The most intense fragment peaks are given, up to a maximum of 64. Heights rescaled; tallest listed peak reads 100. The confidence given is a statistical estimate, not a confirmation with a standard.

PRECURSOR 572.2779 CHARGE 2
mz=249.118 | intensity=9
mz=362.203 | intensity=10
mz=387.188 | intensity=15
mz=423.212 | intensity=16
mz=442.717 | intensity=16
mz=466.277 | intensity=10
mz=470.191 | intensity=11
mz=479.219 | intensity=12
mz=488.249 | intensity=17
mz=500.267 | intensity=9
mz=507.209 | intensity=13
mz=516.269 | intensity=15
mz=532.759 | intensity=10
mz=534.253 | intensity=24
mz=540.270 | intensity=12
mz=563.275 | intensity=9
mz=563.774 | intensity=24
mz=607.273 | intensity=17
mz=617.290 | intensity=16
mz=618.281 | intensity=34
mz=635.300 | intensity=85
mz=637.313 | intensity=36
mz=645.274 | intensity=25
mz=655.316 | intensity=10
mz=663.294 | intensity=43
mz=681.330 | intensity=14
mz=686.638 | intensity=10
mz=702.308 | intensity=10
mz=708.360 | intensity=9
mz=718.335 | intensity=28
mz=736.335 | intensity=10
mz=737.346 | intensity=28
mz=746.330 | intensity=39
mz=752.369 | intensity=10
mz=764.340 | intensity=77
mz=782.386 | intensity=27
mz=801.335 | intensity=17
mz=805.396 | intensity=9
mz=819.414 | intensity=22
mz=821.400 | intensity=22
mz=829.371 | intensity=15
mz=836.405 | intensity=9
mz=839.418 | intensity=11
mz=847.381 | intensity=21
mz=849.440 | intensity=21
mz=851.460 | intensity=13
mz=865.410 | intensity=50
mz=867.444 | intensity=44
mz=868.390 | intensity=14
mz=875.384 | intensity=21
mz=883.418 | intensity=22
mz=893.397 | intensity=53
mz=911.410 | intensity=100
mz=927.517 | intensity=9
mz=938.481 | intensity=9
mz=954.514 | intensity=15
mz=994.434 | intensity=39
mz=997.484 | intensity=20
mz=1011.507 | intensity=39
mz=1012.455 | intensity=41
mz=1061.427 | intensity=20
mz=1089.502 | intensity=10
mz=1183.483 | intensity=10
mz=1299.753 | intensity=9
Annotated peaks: 362.203 [y3-H2O], 387.188 [internal EKE], 507.209 [internal EETF], 534.253 [b4], 563.275 [p-H2O++], 635.300 [a5], 663.294 [b5], 746.330 [b6-H2O], 764.340 [b6], 867.444 [y7], 883.418 [a7], 893.397 [b7-H2O], 911.410 [b7], 1012.455 [b8]
Suggested sequence: FEKEETFTL, 99%
Chemical formula: C53H78N10O18
Theoretical neutral mass: 1142.5496 Da
Mass error: -7.3 ppm
Matched intensity: 40%
Bonds covered: 6 of 8
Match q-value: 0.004
Protein match: Coatomer subunit gamma-1 (COPG1, Q9Y678)
Species: Homo sapiens

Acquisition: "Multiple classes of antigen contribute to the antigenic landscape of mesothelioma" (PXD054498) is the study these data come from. In terms of species, the sample is from Homo sapiens. Recorded for this sample: material: pleural effusion cells; clinical group: epithelioid malignant pleural mesothelioma; extract: HLA class I peptides (W6/32 immunoprecipitation). These are peptides measured without any protease digest. MS instrument: Bruker Daltonics timsTOF series.